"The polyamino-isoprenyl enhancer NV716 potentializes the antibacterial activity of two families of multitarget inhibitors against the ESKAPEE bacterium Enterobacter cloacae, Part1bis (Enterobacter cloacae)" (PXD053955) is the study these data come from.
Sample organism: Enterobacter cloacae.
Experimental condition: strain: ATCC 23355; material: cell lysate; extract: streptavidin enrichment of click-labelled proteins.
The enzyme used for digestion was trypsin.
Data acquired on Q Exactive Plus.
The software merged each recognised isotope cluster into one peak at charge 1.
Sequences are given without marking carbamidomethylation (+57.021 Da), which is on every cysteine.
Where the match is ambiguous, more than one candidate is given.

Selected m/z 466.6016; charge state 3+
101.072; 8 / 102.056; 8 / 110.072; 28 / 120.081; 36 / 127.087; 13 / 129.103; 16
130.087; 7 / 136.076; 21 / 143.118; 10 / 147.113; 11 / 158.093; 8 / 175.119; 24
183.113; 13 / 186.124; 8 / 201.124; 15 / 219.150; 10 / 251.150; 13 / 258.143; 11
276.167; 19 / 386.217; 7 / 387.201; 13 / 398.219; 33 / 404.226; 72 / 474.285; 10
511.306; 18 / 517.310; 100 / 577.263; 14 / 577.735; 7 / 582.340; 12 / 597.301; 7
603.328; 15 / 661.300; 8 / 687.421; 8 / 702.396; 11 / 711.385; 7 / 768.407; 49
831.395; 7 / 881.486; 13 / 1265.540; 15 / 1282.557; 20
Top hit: FIHLAEGIIQTR
Confidence: 0.99
Monoisotopic mass: 1396.7827 Da
Error: +0.2 ppm
Bonds covered: 9 of 11
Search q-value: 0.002
Protein match: Aminodeoxychorismate synthase component 1 (pabB, A0A7H8UKS6)
Location: 249-260
Protein's organism: Enterobacter cloacae
Neutral mass: 1396.783 Da
Stretches of unproven order: F1-H3
What each peak is: 175.119 is y1; 276.167 is y2; 404.226 is y3; 517.310 is y4; 687.421 is y6; 398.219 is b3; 511.306 is b4; 582.340 is b5; 711.385 is b6; 768.407 is b7; 881.486 is b8; 158.093 is y1-NH3; 386.217 is y3-H2O; 387.201 is y3-NH3; 251.150 is IH internal; 101.072 is immonium Q; 102.056 is immonium E; 110.072 is immonium H; 120.081 is immonium F